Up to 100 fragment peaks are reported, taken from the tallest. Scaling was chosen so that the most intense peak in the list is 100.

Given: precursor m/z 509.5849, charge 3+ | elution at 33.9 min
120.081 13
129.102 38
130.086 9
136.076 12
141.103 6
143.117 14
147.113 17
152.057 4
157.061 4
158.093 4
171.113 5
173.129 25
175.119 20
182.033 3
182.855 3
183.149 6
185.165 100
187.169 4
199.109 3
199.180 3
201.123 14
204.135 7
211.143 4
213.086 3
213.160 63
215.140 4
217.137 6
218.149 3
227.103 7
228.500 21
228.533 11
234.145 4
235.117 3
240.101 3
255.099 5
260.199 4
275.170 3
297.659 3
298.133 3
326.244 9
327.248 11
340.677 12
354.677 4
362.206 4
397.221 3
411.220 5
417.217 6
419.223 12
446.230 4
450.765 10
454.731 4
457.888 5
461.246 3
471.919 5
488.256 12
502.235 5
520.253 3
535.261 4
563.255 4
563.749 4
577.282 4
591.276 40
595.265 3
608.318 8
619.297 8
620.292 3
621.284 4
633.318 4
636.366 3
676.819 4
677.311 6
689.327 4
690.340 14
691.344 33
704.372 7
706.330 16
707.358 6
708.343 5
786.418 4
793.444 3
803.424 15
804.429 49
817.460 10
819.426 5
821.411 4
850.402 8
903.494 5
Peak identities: 175.12 y1 +R | 417.22 y4 +NAG | 488.26 y5 +A | 619.30 y6 +M | 706.33 y7 +S | 819.43 y8 +L | 595.27 b5 | 298.13 b5^2 | 708.34 b6 +L | 354.68 b6^2 | 821.41 b7 +L | 411.22 b7^2 | 454.73 b8^2 +S | 520.25 b9^2 +M | 676.82 b13^2 | 158.09 y1-17 | 690.34 b6-18 | 803.42 b7-18
Matches:
#1 HDREGLLSMANAGR (99%)
Mods: none
Elemental formula: C61H103N23O21S
Error: -5.9 ppm
Intensity explained: 16%
Backbone bonds with an ion: 7 of 13
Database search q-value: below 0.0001
From protein: Peptidyl-prolyl cis-trans isomerase D (PPID, Q08752)
Residues: 112-125
Taxon: Homo sapiens
Neutral mass: 1525.733 Da

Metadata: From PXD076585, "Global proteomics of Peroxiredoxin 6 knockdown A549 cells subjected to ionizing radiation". Origin (species): Homo sapiens. Recorded for this sample: strain: A549; material: cells. enzyme=trypsin. Fragmentation was carried out by HCD, with Orbitrap Exploris 480 as the instrument.